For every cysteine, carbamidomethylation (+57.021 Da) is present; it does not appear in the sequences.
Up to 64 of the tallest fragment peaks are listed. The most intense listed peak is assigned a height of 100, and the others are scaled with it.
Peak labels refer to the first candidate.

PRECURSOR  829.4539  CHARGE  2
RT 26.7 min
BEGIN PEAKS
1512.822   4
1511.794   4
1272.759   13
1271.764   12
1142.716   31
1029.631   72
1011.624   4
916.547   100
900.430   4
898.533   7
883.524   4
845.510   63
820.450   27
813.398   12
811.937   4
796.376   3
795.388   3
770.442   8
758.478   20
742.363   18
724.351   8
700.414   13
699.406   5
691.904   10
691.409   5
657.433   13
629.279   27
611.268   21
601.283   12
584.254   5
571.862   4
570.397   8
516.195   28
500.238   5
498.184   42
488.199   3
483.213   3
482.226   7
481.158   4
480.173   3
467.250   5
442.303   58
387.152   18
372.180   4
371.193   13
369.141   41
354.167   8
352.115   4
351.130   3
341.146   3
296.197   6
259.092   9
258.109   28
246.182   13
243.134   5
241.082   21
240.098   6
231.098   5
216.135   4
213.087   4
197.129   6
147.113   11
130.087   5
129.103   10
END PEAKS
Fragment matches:
129.103	y1-H2O
130.087	y1-NH3
147.113	y1
197.129	int PV
216.135	int SK
231.098	a2
240.098	int EQ-H2O
241.082	b2-H2O
243.134	int Q(+0.98)L
246.182	y2
258.109	int EQ
259.092	b2
296.197	int PVV
369.141	b3-H2O
371.193	int QQ(+0.98)L
387.152	b3
442.303	y4
488.199	a4
498.184	b4-H2O
500.238	int EQQ(+0.98)L
516.195	b4
570.397	y5
571.862	y11^2
601.283	a5
611.268	b5-H2O
629.279	b5
657.433	y6
691.409	y13-H2O^2
691.904	y13-NH3^2
700.414	y13^2
724.351	b6-H2O
742.363	b6
758.478	y7
795.388	b7-H2O
796.376	b7-NH3
813.398	b7
820.450	parent-H2O^2
845.510	y8
898.533	y9-H2O
900.430	b8
916.547	y9
1011.624	y10-H2O
1029.631	y10
1142.716	y11
1271.764	y12
1272.759	y12+i
1511.794	b14
Candidate sequences:
* EEQQ(+0.98)LLASTSKPVVK | 0.99
Modified residues: deamidation on Q4
Theoretical neutral mass: 1656.8934 Da
Error: -0.1 ppm
From protein: BTB/POZ domain-containing adapter for CUL3-mediated RhoA degradation protein 1 (KCTD13, Q8WZ19)
Protein positions: 158-172
Species: Homo sapiens
Observed mass: 1656.893 Da
Order not shown by the fragments: P12-V13

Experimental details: Sample origin: Homo sapiens. Digested with trypsin. MS/MS fragmentation: HCD.